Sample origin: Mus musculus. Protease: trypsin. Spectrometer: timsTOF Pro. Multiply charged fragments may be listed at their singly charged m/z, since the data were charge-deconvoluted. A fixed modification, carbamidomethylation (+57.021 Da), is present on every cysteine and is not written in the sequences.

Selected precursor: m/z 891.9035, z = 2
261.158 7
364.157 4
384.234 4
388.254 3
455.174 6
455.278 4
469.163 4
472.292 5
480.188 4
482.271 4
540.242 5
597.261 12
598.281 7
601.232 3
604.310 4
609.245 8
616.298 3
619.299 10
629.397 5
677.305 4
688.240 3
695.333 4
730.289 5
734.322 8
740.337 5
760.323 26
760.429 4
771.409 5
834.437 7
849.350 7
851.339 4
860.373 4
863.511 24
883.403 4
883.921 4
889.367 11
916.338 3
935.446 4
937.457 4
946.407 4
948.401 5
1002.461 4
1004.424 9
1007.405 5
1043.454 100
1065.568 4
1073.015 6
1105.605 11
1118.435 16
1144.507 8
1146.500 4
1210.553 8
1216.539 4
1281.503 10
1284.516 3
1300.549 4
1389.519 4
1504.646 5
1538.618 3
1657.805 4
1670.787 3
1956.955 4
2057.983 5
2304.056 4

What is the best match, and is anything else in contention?
- IFFCATPPDDGNLCR (0.99)

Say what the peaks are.
  1043.454 y9
  619.299 y5
  734.322 y6
  1144.507 y10
  261.158 b2
  849.350 y7
  455.174 int FFC
  1504.646 y13-H2O
  740.337 b6
  883.403 parent-NH3++
  480.188 int FCAT
  1146.500 b10-H2O
  946.407 y8

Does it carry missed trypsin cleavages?
No.

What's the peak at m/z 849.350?
The ion at m/z 849.350 is y7, corresponding to the last 7 residues (DDGNLCR), charge 1+.

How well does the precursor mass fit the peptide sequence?
Calculated m/z 891.9005 implies an error of +3.3 ppm.

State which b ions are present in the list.
b2 and b6.